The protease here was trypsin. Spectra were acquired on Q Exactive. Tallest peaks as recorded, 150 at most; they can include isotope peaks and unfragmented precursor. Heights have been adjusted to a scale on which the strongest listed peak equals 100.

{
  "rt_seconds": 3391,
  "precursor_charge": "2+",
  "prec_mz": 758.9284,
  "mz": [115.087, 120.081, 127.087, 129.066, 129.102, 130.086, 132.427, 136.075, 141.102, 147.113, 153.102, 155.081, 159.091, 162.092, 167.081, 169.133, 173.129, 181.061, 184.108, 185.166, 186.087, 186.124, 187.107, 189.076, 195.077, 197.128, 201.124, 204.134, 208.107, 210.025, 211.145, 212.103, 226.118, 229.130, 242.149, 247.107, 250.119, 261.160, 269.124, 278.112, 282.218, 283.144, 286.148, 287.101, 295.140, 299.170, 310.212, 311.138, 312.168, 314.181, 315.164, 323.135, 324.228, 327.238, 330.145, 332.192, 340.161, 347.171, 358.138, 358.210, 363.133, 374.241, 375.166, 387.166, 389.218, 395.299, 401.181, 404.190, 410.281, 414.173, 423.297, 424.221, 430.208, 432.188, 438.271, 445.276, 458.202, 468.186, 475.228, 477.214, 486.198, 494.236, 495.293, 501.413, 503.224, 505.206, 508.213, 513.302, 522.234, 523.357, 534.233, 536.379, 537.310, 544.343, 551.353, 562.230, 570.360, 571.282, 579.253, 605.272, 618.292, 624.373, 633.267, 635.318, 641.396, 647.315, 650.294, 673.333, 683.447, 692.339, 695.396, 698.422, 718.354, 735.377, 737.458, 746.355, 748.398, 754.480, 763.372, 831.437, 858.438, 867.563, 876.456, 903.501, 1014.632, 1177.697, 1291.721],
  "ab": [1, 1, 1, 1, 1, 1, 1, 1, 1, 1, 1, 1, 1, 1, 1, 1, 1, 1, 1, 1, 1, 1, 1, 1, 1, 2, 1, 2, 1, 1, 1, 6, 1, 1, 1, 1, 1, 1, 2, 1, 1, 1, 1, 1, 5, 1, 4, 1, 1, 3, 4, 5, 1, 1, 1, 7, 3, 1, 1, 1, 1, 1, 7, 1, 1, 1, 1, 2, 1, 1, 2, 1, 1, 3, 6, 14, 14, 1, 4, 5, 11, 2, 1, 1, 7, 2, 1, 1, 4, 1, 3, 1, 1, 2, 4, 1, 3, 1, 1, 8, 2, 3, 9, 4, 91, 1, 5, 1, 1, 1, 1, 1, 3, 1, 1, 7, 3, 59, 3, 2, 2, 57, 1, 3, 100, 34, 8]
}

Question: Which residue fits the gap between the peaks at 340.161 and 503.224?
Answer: The difference is 163.063, which corresponds to tyrosine (Y), residue mass 163.063.

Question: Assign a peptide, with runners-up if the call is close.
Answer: AGPNYFILPVIQGK, 99%

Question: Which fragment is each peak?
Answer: 120.08 is F immonium, 127.09 is int GP-CO, 129.07 is b(2), 129.10 is y(1)-H2O, 130.09 is y(1)-NH3, 136.08 is Y immonium, 147.11 is y(1), 155.08 is int GP, 169.13 is int PV-CO, 184.11 is int PN-CO, 186.09 is int QG, 186.12 is y(2)-H2O, 187.11 is y(2)-NH3, 197.13 is int PV, 204.13 is y(2), 208.11 is b(3)-H2O, 211.15 is int LP, 212.10 is int PN, 226.12 is b(3), 242.15 is int IQ, 250.12 is int NY-CO, 261.16 is int FI, 269.12 is int GPN, 278.11 is int NY, 283.14 is int YF-CO, 299.17 is int IQG, 310.21 is int LPV, 311.14 is int YF, 312.17 is a(4), 314.18 is y(3)-H2O, 315.16 is y(3)-NH3, 323.14 is b(4)-NH3, 324.23 is int ILP, 332.19 is y(3), 340.16 is b(4), 374.24 is int FIL, 375.17 is int PNY, 423.30 is int ILPV, 424.22 is int YFI, 432.19 is int GPNY, 438.27 is int PVIQ, 445.28 is y(4), 475.23 is a(5), 486.20 is b(5)-NH3, 495.29 is int PVIQG, 503.22 is b(5), 522.23 is int PNYF, 544.34 is y(5), 624.37 is y(6)-NH3, 633.27 is b(6)-NH3, 635.32 is int PNYFI, 641.40 is y(6), 650.29 is b(6), 735.38 is a(7), 737.46 is y(7)-NH3, 746.36 is b(7)-NH3, 748.40 is int PNYFIL, 754.48 is y(7), 763.37 is b(7), 867.56 is y(8), 876.46 is b(8), 1014.63 is y(9), 1177.70 is y(10)

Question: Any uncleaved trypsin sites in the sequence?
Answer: Count: 0.

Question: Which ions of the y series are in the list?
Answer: y1, y2, y3, y4, y5, y6, y7, y8, y9 and y10.

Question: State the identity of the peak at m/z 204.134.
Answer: m/z: 204.134 | Ion: y(2) | Description: the last 2 residues (GK), charge 1+